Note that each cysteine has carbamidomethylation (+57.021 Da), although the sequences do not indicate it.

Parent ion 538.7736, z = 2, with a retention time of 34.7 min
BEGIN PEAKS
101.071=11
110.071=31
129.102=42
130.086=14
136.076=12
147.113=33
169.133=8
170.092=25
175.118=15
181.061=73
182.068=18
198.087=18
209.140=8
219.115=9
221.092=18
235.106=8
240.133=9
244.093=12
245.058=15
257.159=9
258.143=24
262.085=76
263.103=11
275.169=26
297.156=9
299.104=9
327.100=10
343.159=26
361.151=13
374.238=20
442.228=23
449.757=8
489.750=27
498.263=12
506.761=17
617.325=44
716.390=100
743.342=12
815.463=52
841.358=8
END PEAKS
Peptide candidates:
#1 NM(ox)VVNEVQK (prob. 0.99)
Modified residues: oxidation on M2 | Calculated mass: 1075.5332 Da | Explained intensity: 62% | Organism: Mus musculus | Neutral mass: 1075.533 Da | Stretches of unproven order: N1-M2, N5-E6
Labelled peaks: {"716.390": "y6", "262.085": "b2", "815.463": "y7", "617.325": "y5", "129.102": "y1-H2O", "147.113": "y1", "275.169": "y2", "343.159": "VNE internal", "258.143": "y2-NH3", "442.228": "VVNE internal", "374.238": "y3", "198.087": "b2-CH4SO", "245.058": "b2-NH3", "130.086": "y1-NH3", "361.151": "b3", "244.093": "NE internal", "101.071": "immonium Q", "257.159": "y2-H2O", "297.156": "b3-CH4SO"}

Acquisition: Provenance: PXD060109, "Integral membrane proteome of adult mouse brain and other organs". Origin (species): Mus musculus. Protease: trypsin.